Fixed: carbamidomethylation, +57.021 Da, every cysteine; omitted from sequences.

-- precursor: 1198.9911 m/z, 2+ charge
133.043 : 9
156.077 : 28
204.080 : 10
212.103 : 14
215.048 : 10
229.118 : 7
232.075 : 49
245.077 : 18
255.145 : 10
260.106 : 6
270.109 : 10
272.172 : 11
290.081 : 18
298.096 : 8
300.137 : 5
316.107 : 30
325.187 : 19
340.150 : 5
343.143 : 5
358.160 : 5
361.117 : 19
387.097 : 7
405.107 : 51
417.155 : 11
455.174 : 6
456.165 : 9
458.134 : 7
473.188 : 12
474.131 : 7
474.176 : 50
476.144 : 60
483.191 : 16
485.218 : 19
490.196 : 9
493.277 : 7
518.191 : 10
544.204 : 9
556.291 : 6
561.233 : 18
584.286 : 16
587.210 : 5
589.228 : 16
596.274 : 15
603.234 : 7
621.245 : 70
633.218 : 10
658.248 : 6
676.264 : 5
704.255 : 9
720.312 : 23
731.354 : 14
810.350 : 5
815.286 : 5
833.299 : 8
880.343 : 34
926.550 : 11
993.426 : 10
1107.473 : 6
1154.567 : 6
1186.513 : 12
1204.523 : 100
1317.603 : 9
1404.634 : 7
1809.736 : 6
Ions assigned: 1204.523 -> y(10) | 621.245 -> y(5) | 476.144 -> b(4) | 405.107 -> CED internal | 474.176 -> y(4) | 232.075 -> b(2) | 880.343 -> y(7) | 316.107 -> y(2) | 156.077 -> y(1) | 720.312 -> y(6) | 361.117 -> b(3) | 325.187 -> LPN internal | 485.218 -> PNIC internal | 245.077 -> ED internal | 290.081 -> CE internal | 561.233 -> a(5) | 584.286 -> PNICV internal | 589.228 -> b(5) | 212.103 -> PN internal | 731.354 -> PNICVF internal | 473.188 -> EDID internal | 1186.513 -> y(10)-H2O | 417.155 -> y(3) | 993.426 -> y(8) | 518.191 -> CEDI internal | 204.080 -> a(2) | 490.196 -> ECSL internal | 704.255 -> b(6) | 1317.603 -> y(11) | 456.165 -> y(4)-H2O | 133.043 -> imm(C(cam)) | 298.096 -> y(2)-H2O | 833.299 -> b(7) | 603.234 -> y(5)-H2O | 1404.634 -> y(12) | 387.097 -> CED-H2O internal | 458.134 -> b(4)-H2O | 229.118 -> DI internal | 260.106 -> CV internal | 1107.473 -> y(9) | 340.150 -> EDI-H2O internal | 676.264 -> a(6) | 358.160 -> EDI internal | 815.286 -> b(7)-H2O
Best hit: ACEDIDECSLPNICVFGTCH
Confidence in the match: firm
Also possible: none in contention
Elemental formula: C97H149N27O36S4
Theoretical neutral mass: 2395.9541 Da
Backbone bonds with an ion: 18 of 19
From protein: Fibrillin-1 (FBN1, P35555)
Neutral mass: 2395.968 Da

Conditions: Organism: Homo sapiens. Recorded for this sample: clinical group: histologically normal; time: adult; material: gallbladder; extract: basic reversed-phase peptide fractionation; method: basic reversed-phase fractionation, LTQ Orbitrap Elite; fraction: 12. Which fragmentation method? HCD.